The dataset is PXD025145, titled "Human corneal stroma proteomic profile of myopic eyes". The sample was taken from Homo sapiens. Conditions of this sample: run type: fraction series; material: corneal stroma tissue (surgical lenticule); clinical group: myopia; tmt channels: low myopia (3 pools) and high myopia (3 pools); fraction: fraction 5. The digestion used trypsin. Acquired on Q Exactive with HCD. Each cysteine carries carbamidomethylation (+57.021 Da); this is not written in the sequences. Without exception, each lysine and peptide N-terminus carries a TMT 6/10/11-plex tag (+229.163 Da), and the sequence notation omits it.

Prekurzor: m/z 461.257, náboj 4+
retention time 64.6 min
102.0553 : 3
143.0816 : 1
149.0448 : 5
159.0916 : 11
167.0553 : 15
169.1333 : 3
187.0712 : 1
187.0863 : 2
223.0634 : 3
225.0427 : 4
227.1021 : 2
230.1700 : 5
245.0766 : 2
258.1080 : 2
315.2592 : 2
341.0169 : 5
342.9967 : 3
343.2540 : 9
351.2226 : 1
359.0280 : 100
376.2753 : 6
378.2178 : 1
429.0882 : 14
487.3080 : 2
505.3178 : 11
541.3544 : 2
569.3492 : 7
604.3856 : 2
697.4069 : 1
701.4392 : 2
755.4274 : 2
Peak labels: imm. E = 102.0553, imm. W = 159.0916, whole tag = 230.1700, internal AAD = 258.1080, a1 = 315.2592, b1 = 343.2540, y4++ = 351.2226, y1 = 376.2753, y2-H2O = 487.3080, y2 = 505.3178, a3 = 541.3544, b3 = 569.3492, y3 = 604.3856, y4 = 701.4392, b4 = 755.4274
Rank 1: LPEWAADEPVEK
Probability correct: 99%
PTMs: only the fixed ones | Formula: C79[13C]8H134N16[15N]2O25 | Theoretical neutral mass: 1840.9977 Da | Explained intensity: 29% | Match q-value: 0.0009 | Protein: Aldehyde dehydrogenase, dimeric NADP-preferring (ALDH3A1, P30838) | Protein's organism: Homo sapiens